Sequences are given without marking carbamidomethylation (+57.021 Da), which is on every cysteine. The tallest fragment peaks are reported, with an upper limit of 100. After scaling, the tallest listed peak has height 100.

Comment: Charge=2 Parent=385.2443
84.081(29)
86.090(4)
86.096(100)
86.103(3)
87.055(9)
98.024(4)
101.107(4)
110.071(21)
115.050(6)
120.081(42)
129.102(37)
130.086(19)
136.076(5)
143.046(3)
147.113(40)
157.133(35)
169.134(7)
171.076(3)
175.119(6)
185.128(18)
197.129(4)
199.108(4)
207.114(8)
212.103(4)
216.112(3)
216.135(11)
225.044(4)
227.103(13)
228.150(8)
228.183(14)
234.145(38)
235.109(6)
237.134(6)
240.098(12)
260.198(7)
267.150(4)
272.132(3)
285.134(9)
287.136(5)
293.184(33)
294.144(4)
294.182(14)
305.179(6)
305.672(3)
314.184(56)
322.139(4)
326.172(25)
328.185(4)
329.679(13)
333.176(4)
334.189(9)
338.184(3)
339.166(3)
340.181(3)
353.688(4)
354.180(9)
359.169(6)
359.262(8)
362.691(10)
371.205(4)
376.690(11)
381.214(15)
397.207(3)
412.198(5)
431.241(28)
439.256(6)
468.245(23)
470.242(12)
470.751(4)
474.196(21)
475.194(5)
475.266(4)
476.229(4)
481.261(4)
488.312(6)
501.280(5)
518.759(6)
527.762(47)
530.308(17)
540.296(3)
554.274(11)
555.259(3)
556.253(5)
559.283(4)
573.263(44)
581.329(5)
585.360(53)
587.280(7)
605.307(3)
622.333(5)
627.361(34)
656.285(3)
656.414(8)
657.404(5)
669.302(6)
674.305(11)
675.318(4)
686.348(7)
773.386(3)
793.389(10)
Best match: IAPEVLK
Assignment confidence: 0.95
Other possibilities: none
Calculated monoisotopic mass: 768.4745 Da | Bond coverage: 5 of 6 | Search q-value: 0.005 | Stretches of unproven order: I1-A2
Explained peaks:
- 86.096: imm. L/I
- 585.360: y5
- 147.113: y1
- 129.102: y1-H2O
- 157.133: a2
- 293.184: y5²⁺
- 84.081: imm. K-NH3
- 326.172: int. PEV
- 130.086: y1-NH3
- 185.128: b2
- 359.262: y3
- 260.198: y2
- 488.312: y4
- 439.256: int. PEVL
- 101.107: imm. K
- 397.207: int. APEV

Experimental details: Derived from Equus caballus. Ejaculates separated into seminal plasma and sperm pellet; proteins digested and analysed by Vanquish nanoLC with Orbitrap Exploris 240 in DDA mode; Sequest HT search against horse UniProt proteome, 1% FDR. Experimental condition: material: seminal plasma. Protein digestion was performed with trypsin. The data were collected using HCD fragmentation.